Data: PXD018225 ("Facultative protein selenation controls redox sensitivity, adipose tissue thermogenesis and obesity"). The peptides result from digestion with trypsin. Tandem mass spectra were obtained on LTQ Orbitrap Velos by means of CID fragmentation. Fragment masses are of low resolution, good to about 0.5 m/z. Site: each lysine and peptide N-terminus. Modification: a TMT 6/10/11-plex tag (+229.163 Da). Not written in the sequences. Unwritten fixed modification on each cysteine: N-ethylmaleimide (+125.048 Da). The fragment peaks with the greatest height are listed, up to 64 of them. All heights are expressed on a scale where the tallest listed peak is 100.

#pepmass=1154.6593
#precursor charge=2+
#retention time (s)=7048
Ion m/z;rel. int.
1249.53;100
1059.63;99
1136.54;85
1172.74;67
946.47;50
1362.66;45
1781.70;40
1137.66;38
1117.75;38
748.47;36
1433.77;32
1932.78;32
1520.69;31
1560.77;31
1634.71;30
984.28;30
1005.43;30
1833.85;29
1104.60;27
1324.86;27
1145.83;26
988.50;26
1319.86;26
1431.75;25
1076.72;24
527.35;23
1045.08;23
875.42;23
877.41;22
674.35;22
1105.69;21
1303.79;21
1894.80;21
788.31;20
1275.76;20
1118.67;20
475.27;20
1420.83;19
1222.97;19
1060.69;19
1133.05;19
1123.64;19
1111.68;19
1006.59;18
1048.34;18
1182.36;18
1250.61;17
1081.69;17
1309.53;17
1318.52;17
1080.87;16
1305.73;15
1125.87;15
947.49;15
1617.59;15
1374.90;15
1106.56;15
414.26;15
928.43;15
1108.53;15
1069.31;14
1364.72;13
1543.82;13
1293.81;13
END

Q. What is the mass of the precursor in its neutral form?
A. M = (m/z − 1.00728) × 2 = 2307.304 Da.

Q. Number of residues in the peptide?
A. Residues: 17.

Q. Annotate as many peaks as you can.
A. 475.27 (y2 +VK); 748.47 (y5 +SGE); 877.41 (y6 +E); 1005.43 (y7 +Q); 1136.54 (y8 +M); 1249.53 (y9 +L); 1362.66 (y10 +I); 1433.77 (y11 +A); 1520.69 (y12 +S); 1634.71 (y13 +N); 1781.70 (y14 +F); 1894.80 (y15 +L); 414.26 (b2 +LA); 527.35 (b3 +L); 674.35 (b4 +F); 788.31 (b5 +N); 875.42 (b6 +S); 946.47 (b7 +A); 1059.63 (b8 +I); 1172.74 (b9 +L); 1303.79 (b10 +M); 1431.75 (b11 +Q); 1560.77 (b12 +E); 1833.85 (b15 +SGE); 988.50 (y7-NH3); 928.43 (b7-H2O); 1543.82 (b12-NH3); 1145.83 (precursor-H2O²⁺); 947.49 (b7 iso1); 1006.59 (y7 iso1); 1060.69 (b8 iso1); 1137.66 (y8 iso1); 1250.61 (y9 iso1)

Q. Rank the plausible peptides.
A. LALFNSAILMQESGEVK 0.99